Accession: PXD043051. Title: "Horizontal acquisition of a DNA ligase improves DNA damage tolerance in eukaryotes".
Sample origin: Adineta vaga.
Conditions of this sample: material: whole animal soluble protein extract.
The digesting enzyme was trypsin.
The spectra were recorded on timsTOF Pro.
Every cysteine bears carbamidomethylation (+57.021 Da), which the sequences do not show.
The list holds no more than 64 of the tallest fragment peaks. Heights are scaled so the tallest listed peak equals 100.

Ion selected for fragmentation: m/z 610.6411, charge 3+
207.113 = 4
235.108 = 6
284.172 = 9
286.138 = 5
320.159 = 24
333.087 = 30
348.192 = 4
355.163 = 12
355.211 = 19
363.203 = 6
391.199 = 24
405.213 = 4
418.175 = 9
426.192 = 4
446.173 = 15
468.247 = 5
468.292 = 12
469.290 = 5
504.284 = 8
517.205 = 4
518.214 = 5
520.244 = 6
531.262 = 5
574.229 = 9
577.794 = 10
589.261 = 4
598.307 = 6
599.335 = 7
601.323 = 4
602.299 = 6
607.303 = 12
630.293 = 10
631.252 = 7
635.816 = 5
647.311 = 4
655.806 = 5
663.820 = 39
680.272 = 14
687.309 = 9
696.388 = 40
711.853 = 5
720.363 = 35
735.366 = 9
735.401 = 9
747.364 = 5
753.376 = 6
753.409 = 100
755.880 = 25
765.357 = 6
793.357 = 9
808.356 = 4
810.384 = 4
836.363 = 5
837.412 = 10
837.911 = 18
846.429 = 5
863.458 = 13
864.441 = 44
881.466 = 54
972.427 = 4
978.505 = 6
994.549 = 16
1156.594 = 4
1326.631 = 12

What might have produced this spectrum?
GVYAIGDCIQGPMLAHK
Confidence: very strong, 99%

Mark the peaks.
{"int YA-CO": 207.113, "int YA": 235.108, "y2": 284.172, "int IGD": 286.138, "b3": 320.159, "int GDC": 333.087, "int YAI": 348.192, "y3": 355.211, "a4": 363.203, "b4": 391.199, "int YAIG": 405.213, "int IGDC": 446.173, "y4": 468.292, "b5": 504.284, "int DCIQ": 517.205, "y10²⁺": 577.794, "y5": 599.335, "y12²⁺": 663.820, "y6": 696.388, "y13-NH3²⁺": 711.853, "y13²⁺": 720.363, "y14-NH3²⁺": 747.364, "y7": 753.409, "y14²⁺": 755.880, "b8": 836.363, "y15²⁺": 837.412, "y15²⁺ isotope": 837.911, "y8-NH3": 864.441, "y8": 881.466, "y9": 994.549, "y12": 1326.631}

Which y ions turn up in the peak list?
y2, y3, y4, y5, y6, y7, y8, y9, y10, y12, y13, y14 and y15.